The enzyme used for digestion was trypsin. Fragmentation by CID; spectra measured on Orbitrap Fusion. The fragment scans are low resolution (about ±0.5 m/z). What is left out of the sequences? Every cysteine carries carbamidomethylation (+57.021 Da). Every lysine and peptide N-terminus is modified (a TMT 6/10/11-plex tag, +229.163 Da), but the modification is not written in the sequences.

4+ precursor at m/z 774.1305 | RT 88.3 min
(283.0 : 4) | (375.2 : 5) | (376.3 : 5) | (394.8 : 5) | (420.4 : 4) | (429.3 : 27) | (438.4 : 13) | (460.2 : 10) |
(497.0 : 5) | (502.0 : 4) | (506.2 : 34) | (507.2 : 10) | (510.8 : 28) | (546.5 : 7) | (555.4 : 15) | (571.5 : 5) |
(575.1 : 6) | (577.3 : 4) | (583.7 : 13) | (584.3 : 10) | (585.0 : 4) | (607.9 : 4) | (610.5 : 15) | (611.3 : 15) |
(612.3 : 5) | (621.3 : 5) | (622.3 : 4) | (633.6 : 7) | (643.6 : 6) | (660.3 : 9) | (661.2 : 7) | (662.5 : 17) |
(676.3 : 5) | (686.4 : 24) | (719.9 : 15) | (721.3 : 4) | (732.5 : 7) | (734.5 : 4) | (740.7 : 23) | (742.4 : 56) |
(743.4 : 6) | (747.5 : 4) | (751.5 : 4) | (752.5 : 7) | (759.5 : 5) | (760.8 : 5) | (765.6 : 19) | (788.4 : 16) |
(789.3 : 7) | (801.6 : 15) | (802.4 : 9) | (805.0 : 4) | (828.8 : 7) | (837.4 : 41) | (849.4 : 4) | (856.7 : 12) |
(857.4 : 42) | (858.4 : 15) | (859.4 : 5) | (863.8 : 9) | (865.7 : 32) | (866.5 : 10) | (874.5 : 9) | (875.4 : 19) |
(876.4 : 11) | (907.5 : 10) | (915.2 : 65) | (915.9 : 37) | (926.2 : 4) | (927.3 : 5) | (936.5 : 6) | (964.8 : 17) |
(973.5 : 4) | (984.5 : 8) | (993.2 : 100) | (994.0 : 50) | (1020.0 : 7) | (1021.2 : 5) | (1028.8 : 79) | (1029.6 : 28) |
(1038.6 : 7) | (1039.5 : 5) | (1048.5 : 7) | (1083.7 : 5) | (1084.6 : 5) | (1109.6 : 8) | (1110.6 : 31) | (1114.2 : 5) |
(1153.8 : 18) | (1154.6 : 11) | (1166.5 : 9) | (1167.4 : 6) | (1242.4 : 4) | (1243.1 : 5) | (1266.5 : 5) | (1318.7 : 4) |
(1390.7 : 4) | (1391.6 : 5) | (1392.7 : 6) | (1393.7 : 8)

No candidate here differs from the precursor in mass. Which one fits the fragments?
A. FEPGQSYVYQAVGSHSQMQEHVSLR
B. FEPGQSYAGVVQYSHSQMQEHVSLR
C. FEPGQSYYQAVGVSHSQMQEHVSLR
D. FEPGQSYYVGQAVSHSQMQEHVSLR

Option: B; peptide: FEPGQSYAGVVQYSHSQMQEHVSLR.

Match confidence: confident, 99%
Assigned peaks:
| m/z | ion |
|---|---|
| 993.2 | y17++ |
| 1028.8 | y18++ |
| 915.2 | y15++ |
| 857.4 | b6-H2O |
| 506.2 | b2 |
| 865.7 | y14++ |
| 740.7 | y19+++ |
| 875.4 | b6 |
| 1153.8 | y20++ |
| 662.5 | y17+++ |
| 964.8 | y16++ |
| 788.4 | b5 |
| 801.6 | y13++ |
| 719.9 | y12++ |
| 611.3 | y5 |
| 555.4 | b8++ or y9-H2O++ |
| 610.5 | y15+++ |
| 438.4 | b6++ |
| 876.4 | b6 isotope |
| 507.2 | b2 isotope |
| 660.3 | b4 |
| 1166.5 | b9 |
| 1109.6 | b8 or y9-H2O |
| 789.3 | b5 isotope |
| 1038.6 | b7 |
| 1167.4 | b9 isotope |
| 375.2 | y3 |
| 676.3 | y11++ |
| 612.3 | y5 isotope |
| 1039.5 | b7 isotope |